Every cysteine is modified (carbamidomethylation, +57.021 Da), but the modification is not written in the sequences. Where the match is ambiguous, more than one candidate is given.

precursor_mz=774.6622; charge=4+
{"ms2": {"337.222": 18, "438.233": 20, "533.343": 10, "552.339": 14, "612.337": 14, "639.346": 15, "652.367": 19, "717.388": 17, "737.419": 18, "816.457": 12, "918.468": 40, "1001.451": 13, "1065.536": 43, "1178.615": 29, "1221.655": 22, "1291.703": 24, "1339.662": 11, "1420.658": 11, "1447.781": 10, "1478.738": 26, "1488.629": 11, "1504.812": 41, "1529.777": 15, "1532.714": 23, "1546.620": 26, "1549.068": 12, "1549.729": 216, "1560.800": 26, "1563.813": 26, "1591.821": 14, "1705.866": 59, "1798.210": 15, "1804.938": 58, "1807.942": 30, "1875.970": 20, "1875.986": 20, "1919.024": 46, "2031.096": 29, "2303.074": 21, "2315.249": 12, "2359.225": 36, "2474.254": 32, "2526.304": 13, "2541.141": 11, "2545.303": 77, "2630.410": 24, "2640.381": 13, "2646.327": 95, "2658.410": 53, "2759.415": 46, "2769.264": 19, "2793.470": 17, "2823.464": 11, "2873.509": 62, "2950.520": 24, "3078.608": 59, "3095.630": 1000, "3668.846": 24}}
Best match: unidentified

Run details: The sample was sourced from Homo sapiens. Enzyme used for proteolysis: trypsin. Instrument of acquisition: Q Exactive. Peaks come from MaxQuant's processed lists, in which most multiply charged fragments are given as 1+.